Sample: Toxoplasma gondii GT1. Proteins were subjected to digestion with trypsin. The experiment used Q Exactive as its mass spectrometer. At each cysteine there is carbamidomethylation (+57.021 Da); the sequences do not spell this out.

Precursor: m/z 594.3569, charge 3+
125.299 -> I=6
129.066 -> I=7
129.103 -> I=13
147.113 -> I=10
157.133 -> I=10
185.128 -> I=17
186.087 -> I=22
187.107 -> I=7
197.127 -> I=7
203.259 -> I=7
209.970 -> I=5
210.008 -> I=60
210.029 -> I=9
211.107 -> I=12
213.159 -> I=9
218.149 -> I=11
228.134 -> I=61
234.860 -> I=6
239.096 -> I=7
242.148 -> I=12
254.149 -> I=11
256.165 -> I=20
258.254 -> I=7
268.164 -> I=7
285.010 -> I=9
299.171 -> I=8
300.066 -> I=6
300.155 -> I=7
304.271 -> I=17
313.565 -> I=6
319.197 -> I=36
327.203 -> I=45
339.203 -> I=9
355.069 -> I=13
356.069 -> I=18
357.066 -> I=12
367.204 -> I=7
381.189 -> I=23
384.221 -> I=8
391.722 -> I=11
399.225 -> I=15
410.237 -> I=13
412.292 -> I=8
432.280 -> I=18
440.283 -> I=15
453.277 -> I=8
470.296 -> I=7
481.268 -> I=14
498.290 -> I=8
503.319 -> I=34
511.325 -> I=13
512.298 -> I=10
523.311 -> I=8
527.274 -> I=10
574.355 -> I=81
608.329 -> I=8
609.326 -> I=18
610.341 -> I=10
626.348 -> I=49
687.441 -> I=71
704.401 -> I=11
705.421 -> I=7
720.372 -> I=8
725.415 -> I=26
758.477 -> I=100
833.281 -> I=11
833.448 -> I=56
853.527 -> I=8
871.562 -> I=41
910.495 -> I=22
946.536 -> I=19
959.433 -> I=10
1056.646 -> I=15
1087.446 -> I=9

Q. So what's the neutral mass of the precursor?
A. Computed: 1780.049 Da. Method: (m/z − 1.00728) × 3.

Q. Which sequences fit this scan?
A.
1. VQVLADVGQLALAALTAK, probability 99%

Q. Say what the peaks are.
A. 758.48 = y8, 574.36 = y6, 687.44 = y7, 228.13 = b2, 626.35 = b6, 327.20 = b3, 871.56 = y9, 319.20 = y3, 503.32 = y5, 725.42 = b7, 186.09 = internal-GQ, 910.50 = b9, 256.17 = internal-ALA, 609.33 = b6-NH3, 432.28 = y4, 185.13 = internal-LA, 440.28 = b4, 1056.65 = y11, 399.23 = internal-VLAD, 511.33 = b5, 129.10 = y1-H2O, 242.15 = internal-QL, 211.11 = b2-NH3, 218.15 = y2, 147.11 = y1, 157.13 = internal-LA-CO, 213.16 = internal-VL, 608.33 = b6-H2O, 299.17 = internal-GQL, 412.29 = a4, 300.16 = internal-LAD

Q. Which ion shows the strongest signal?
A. Peak at m/z 758.477, assigned y8: the last 8 residues (ALAALTAK), charge 1+.